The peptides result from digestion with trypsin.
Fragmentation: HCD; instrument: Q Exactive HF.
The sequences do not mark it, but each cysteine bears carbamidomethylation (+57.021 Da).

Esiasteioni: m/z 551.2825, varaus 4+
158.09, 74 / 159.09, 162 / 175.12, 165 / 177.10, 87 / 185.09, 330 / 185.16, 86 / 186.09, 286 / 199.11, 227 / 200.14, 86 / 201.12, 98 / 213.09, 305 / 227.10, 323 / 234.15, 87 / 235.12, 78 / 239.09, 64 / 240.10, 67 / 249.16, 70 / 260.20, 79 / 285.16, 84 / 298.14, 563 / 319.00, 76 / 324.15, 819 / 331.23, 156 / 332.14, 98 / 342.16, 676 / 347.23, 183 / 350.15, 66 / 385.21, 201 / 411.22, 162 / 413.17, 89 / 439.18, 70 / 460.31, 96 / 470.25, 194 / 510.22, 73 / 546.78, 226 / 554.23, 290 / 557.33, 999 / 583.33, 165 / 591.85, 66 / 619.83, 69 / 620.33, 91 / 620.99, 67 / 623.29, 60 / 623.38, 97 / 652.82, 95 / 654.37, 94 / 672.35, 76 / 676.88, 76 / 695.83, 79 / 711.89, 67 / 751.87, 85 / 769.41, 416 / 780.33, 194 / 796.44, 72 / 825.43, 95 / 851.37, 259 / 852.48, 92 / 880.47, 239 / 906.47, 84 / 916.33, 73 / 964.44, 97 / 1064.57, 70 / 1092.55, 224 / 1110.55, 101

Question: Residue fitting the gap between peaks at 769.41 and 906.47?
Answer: For a gap of 137.06, the match is histidine (H), with residue mass 137.06.

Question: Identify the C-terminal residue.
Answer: Residue: lysine (K).

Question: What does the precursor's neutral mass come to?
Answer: 2201.101 Da, which is the difference m/z − 1.00728 multiplied by 4.

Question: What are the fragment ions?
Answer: 260.20 [y2] | 331.23 [y3] | 557.33 [y5] | 672.35 [y6] | 769.41 [y7] | 385.21 [y7^2+] | 906.47 [y8] | 1110.55 [y10] | 619.83 [y11^2+] | 711.89 [y13^2+] | 620.99 [y17^3+] | 342.16 [b3] | 554.23 [b5] | 780.33 [b7] | 851.37 [b8] | 964.44 [b9] | 1092.55 [b10] | 546.78 [b10^2+] | 324.15 [b3-H2O] | 177.10 [a2] | 185.09 [int(PD-CO)] | 199.11 [int(PE-CO)] | 213.09 [int(PD)] | 227.10 [int(PE)] | 235.12 [int(HP)] | 298.14 [int(PEA)] | 350.15 [int(HPD)] | 411.22 [int(PEAL)] | 413.17 [int(DPEA)] | 439.18 [int(PDPE)] | 510.22 [int(PDPEA)] | 620.33 [y11^2+ isotope]

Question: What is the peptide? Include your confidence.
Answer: GFHPDPEALKGFHPDPEALK
How sure: 99%
Also possible: none found

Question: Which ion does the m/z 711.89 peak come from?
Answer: The peak at m/z 711.89 is y13^2+: the last 13 residues (ALKGFHPDPEALK), charge 2+.

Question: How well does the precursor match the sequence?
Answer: The m/z calculates to 551.2799, so the error is +4.7 ppm.

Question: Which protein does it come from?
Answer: Protein LIAT1 (LIAT1, Q6ZQX7), residues 224 to 243.